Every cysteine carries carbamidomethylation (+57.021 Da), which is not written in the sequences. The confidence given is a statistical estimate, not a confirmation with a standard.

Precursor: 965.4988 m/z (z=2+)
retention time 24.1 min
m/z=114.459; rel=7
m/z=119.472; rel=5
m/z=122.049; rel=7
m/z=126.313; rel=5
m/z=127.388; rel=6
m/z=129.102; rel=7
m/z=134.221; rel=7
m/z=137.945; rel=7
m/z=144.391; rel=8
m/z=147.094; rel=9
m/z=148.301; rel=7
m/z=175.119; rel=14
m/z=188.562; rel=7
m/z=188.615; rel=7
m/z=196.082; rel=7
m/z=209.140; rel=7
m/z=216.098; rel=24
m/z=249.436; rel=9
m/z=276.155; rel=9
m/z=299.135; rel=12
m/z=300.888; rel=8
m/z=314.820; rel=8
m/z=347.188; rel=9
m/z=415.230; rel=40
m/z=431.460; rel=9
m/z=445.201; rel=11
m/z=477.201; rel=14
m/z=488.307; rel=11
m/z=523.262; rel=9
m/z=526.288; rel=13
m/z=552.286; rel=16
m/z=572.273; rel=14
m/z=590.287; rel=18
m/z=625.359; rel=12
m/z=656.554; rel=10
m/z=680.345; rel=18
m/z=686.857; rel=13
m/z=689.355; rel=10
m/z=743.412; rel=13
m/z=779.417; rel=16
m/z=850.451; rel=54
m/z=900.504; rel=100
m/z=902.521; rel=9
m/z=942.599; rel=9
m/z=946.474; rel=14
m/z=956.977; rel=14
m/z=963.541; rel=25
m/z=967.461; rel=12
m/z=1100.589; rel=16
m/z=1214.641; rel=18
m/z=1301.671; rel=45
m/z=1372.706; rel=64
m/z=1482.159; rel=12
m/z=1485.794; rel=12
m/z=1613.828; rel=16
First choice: NTTQLASNHIAIQHPER
Confidence: firm, 99%
Could also be: n/a
Elemental formula: C81H132N28O27
Calculated mass: 1928.9817 Da
Share of listed intensity explained: 41%
Cleavages seen: 10 of 16
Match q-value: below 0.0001
Residues whose order the peaks leave open: N1-T2, T3-Q4, I12-E16
Peak identities:
m/z=114.459; rel=7; annotation=unknown
m/z=119.472; rel=5; annotation=unknown
m/z=122.049; rel=7; annotation=unknown
m/z=126.313; rel=5; annotation=unknown
m/z=127.388; rel=6; annotation=unknown
m/z=129.102; rel=7; annotation=unknown
m/z=134.221; rel=7; annotation=unknown
m/z=137.945; rel=7; annotation=unknown
m/z=144.391; rel=8; annotation=unknown
m/z=147.094; rel=9; annotation=unknown
m/z=148.301; rel=7; annotation=unknown
m/z=175.119; rel=14; annotation=y1
m/z=188.562; rel=7; annotation=unknown
m/z=188.615; rel=7; annotation=unknown
m/z=196.082; rel=7; annotation=unknown
m/z=209.140; rel=7; annotation=unknown
m/z=216.098; rel=24; annotation=b2
m/z=249.436; rel=9; annotation=unknown
m/z=276.155; rel=9; annotation=unknown
m/z=299.135; rel=12; annotation=b3-18
m/z=300.888; rel=8; annotation=unknown
m/z=314.820; rel=8; annotation=unknown
m/z=347.188; rel=9; annotation=unknown
m/z=415.230; rel=40; annotation=unknown
m/z=431.460; rel=9; annotation=unknown
m/z=445.201; rel=11; annotation=b4
m/z=477.201; rel=14; annotation=unknown
m/z=488.307; rel=11; annotation=unknown
m/z=523.262; rel=9; annotation=unknown
m/z=526.288; rel=13; annotation=unknown
m/z=552.286; rel=16; annotation=unknown
m/z=572.273; rel=14; annotation=unknown
m/z=590.287; rel=18; annotation=unknown
m/z=625.359; rel=12; annotation=unknown
m/z=656.554; rel=10; annotation=unknown
m/z=680.345; rel=18; annotation=unknown
m/z=686.857; rel=13; annotation=y12^2+
m/z=689.355; rel=10; annotation=unknown
m/z=743.412; rel=13; annotation=unknown
m/z=779.417; rel=16; annotation=y6
m/z=850.451; rel=54; annotation=y7
m/z=900.504; rel=100; annotation=unknown
m/z=902.521; rel=9; annotation=unknown
m/z=942.599; rel=9; annotation=unknown
m/z=946.474; rel=14; annotation=unknown
m/z=956.977; rel=14; annotation=prec-17^2+
m/z=963.541; rel=25; annotation=y8
m/z=967.461; rel=12; annotation=b9
m/z=1100.589; rel=16; annotation=y9
m/z=1214.641; rel=18; annotation=y10
m/z=1301.671; rel=45; annotation=y11
m/z=1372.706; rel=64; annotation=y12
m/z=1482.159; rel=12; annotation=unknown
m/z=1485.794; rel=12; annotation=y13
m/z=1613.828; rel=16; annotation=unknown

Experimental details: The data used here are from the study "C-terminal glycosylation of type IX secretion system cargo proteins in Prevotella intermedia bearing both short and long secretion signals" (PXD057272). The sample material stems from Prevotella intermedia ATCC 25611 = DSM 20706. Experimental condition: strain: ATCC 25611; medium: brain-heart infusion and tryptic soy broth with hemin, vitamin K and cysteine; time: 24 h growth. Enzyme used for proteolysis: trypsin. Acquisition was done on Orbitrap Fusion Lumos.